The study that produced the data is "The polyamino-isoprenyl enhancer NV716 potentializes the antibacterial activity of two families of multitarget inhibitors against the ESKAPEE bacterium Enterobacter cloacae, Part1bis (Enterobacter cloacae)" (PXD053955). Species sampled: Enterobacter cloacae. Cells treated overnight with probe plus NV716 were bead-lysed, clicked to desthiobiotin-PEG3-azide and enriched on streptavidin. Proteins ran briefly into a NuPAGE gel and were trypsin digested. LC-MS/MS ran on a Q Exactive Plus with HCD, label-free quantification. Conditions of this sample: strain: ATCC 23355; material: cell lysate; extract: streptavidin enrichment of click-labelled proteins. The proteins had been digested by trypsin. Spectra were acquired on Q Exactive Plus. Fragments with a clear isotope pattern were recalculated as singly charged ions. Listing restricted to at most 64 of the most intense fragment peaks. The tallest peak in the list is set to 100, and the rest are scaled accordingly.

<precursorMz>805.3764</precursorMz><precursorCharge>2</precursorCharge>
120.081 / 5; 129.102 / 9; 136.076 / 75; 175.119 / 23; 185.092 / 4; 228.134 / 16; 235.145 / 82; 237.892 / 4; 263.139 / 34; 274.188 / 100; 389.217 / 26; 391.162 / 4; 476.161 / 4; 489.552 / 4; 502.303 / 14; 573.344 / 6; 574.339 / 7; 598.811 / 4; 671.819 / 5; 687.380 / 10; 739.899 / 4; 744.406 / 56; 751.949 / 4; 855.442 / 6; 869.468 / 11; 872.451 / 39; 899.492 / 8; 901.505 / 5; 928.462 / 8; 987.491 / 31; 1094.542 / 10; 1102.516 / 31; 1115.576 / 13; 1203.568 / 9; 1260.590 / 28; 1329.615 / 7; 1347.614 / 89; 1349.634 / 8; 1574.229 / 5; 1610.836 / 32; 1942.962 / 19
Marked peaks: 136.076 is imm. Y, 175.119 is y1, 235.145 is a2, 263.139 is b2, 274.188 is y2, 389.217 is y3, 502.303 is y4, 573.344 is y5, 687.380 is y6, 744.406 is y7, 855.442 is y8-NH3, 872.451 is y8, 987.491 is y9, 1102.516 is y10, 1203.568 is y11, 1260.590 is y12, 1329.615 is y13-H2O, 1347.614 is y13
Rank 1: YVSGTDDQGNAIDVR
Reliability: 99%
Modified residues: none
Intensity explained: 78%
Cleavages seen: 13 of 14
Protein: Fructuronate reductase (HWQ14_12440, A0A7H8UG42)
Location: 408-422
Observed mass: 1608.738 Da
Order not fixed by the main ion series: Y1-V2